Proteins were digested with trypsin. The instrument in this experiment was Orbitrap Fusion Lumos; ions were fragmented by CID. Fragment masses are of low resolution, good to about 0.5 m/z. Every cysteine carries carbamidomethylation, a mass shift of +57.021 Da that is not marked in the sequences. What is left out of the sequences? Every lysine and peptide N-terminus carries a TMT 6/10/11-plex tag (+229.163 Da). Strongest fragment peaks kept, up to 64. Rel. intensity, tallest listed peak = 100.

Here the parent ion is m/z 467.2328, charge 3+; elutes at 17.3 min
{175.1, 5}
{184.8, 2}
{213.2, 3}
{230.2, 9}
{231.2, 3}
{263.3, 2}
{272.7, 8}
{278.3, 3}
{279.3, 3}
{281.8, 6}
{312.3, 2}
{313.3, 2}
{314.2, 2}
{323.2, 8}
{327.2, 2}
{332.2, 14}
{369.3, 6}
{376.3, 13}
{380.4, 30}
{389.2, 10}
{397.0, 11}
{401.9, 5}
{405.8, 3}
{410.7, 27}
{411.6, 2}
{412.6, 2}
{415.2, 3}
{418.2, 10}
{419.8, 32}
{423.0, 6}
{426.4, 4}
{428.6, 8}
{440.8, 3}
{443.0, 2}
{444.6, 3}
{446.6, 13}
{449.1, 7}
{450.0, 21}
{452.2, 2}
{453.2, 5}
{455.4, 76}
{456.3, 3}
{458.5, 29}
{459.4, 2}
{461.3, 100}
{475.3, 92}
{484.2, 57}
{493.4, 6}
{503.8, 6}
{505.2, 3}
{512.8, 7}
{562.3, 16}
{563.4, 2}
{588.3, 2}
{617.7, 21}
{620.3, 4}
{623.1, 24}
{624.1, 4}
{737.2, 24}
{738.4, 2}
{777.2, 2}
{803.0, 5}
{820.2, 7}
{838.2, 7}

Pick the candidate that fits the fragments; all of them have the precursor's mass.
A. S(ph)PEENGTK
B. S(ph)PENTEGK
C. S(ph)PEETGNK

B - S(ph)PENTEGK.

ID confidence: 98%
Annotated peaks:
332.2	y4(2+)
376.3	y1
380.4	y5-H2O(2+)
389.2	y5(2+)
397.0	b1
410.7	b5-H2O(2+)
415.2	y2-H2O
419.8	b5(2+)
461.3	precursor-H2O(3+)
475.3	b6-H2O(2+)
484.2	b6(2+)
512.8	b7(2+)
562.3	y3
563.4	y3 isotope
623.1	b3
624.1	b3 isotope
737.2	b4
738.4	b4 isotope
820.2	b5-H2O
838.2	b5